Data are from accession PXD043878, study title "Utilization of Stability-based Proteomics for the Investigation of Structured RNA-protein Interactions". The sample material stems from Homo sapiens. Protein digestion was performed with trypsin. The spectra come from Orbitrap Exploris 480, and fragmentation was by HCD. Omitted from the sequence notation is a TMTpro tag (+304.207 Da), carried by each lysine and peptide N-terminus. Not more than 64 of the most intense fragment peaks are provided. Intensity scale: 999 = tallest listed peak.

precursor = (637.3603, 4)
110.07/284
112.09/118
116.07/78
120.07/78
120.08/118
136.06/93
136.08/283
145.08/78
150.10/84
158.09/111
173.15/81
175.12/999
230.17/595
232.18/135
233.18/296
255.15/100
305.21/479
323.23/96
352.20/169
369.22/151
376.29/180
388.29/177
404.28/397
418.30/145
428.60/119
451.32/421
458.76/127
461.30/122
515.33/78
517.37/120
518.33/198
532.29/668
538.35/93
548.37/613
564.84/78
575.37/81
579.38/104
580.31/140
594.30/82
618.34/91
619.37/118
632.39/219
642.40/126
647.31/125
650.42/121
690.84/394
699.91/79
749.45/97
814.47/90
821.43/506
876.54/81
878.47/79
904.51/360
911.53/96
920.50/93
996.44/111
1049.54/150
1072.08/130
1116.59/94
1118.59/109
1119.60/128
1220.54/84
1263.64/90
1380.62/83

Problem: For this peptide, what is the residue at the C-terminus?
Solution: The residue is arginine (R).

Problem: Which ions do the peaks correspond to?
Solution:
175.12 → y1 +R
642.40 → y5++
428.60 → y5+++
699.91 → y6++ +N[+0.9840]
749.45 → y7++ +V
1072.08 → y14++
404.28 → b1 +V
461.30 → b2 +G
518.33 → b3 +G
619.37 → b4 +T
821.43 → b6 +SD
920.50 → b7 +V
1049.54 → b8 +E
1263.64 → b10 +VN[+0.9840]
158.09 → y1-NH3
376.29 → a1
112.09 → imm(R-NH3)
305.21 → cleaved tag

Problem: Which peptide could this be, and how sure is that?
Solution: VGGTSDVEVN[+0.9840]EKKDR
Confidence: secure, 99%

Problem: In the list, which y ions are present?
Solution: y1, y5, y6, y7 and y14.

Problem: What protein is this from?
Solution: 60 kDa heat shock protein, mitochondrial (HSPD1, P10809), residues 406 to 420.

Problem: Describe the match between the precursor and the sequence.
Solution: The expected m/z is 637.3615, making the error -1.9 ppm.

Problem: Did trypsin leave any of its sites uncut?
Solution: Uncut after K12 and K13; total 2.